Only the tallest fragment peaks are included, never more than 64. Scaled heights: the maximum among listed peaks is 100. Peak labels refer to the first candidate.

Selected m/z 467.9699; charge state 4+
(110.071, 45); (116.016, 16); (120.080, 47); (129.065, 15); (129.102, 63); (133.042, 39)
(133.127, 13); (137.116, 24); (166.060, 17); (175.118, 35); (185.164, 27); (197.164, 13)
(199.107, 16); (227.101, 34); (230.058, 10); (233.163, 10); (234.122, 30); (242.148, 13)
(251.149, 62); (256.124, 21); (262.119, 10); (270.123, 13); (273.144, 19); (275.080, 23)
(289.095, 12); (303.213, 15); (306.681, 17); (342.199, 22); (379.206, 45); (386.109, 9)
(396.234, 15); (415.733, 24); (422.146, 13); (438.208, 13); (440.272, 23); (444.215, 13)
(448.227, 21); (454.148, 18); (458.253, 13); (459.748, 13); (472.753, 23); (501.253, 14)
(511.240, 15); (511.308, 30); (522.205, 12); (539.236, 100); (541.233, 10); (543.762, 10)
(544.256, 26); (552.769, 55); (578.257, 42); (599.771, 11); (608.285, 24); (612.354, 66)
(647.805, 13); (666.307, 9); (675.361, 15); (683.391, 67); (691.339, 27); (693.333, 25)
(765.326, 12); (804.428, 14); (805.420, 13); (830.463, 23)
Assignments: y1 +R (175.12), y2 +K (303.21), y3 +H (440.27), y4 +A (511.31), y5 +T (612.35), y5++ (306.68), y6 +A (683.39), y6++ (342.20), y7 +F (830.46), y7++ (415.73), y8++ +N (472.75), y9++ +C(cam) (552.77), y11+++ +PE (444.22), b2 +IH (251.15), b3 +Q (379.21), b4 +C(cam) (539.24), b4++ (270.12), b6 +PE (765.33), y9-H2O++ (543.76), y9-NH3++ (544.26), y10-H2O++ (608.29), b4-NH3 (522.21), a4 (511.24), internal PE-CO (199.11), internal PE (227.10), internal NF-CO (234.12), internal NF (262.12), internal C(cam)N (275.08), internal QC(cam) (289.10), internal C(cam)NF (422.15), immonium H (110.07), immonium F (120.08), immonium C(cam) (133.04)
Call: IHQC(cam)PEC(cam)NFATAHKR
Estimated confidence: very strong
Theoretical neutral mass: 1867.8570 Da; Error: -3.5 ppm; Explained intensity: 64%; Bond coverage: 12 of 14

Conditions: The biological source of the sample is Homo sapiens. The sample: extract: whole proteome; method: triplex SILAC (light/medium/heavy), basic reversed-phase fractionation, Q Exactive; silac mix: light lenalidomide 1 uM, medium lenalidomide 10 uM, heavy DMSO; fraction: 23. The proteins were cleaved with trypsin. Peptide fragmentation: HCD.